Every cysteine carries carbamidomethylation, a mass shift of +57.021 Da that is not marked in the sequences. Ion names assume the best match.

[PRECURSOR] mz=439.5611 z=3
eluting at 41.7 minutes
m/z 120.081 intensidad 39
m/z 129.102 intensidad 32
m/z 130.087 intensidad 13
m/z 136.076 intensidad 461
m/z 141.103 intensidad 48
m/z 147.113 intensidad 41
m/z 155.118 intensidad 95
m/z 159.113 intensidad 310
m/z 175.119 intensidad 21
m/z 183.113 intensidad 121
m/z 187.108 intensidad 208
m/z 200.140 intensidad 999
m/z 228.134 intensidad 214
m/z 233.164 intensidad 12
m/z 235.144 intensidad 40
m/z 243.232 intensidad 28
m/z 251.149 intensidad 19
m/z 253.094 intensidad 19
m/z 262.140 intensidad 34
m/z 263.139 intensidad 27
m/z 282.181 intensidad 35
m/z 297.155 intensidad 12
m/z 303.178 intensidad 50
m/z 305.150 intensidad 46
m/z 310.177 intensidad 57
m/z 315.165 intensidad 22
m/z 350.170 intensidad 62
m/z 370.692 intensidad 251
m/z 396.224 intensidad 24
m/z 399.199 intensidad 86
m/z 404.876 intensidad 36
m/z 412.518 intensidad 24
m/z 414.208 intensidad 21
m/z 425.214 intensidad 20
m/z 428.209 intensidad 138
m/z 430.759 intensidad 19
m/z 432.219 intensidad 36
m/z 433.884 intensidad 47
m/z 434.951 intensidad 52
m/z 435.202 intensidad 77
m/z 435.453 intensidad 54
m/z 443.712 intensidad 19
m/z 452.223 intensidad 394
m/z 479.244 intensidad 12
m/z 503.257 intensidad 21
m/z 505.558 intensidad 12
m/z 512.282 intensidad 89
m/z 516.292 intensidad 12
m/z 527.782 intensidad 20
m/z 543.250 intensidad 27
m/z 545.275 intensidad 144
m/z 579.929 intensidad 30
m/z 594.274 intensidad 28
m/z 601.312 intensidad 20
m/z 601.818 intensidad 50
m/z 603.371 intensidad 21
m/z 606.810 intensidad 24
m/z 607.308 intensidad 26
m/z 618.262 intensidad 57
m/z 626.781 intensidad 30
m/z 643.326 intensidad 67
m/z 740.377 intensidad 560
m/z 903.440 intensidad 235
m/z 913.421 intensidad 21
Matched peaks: 147.113 y(1) +K | 262.140 y(2) +D | 399.199 y(3) +H | 512.282 y(4) +L | 643.326 y(5) +M | 740.377 y(6) +P | 370.692 y(6)^2+ | 903.440 y(7) +Y | 452.223 y(7)^2+ | 545.275 y(9)^2+ +SV | 601.818 y(10)^2+ +I | 228.134 b(2) +NI | 315.165 b(3) +S | 129.102 y(1)-H2O | 130.087 y(1)-NH3 | 443.712 y(7)-NH3^2+ | 297.155 b(3)-H2O | 396.224 b(4)-H2O | 200.140 a(2) | 433.884 precursor-NH3^3+ | 159.113 SV-CO internal | 187.108 SV internal | 235.144 VY-CO internal | 251.149 LH internal | 253.094 HD internal | 263.139 VY internal | 350.170 SVY internal | 479.244 PMLH internal | 594.274 PMLHD internal | 136.076 imm. Y
Sequence: NISVYPMLHDK
How sure: 0.99
Precursor mass error: +1.5 ppm; Intensity explained: 77%; Source protein: Interleukin-31 receptor subunit alpha (IL31RA, Q8NI17); Residues: 395-405; Species: Homo sapiens; Order taken from the database: none

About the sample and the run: Sample from Homo sapiens. MS/MS fragmentation: HCD.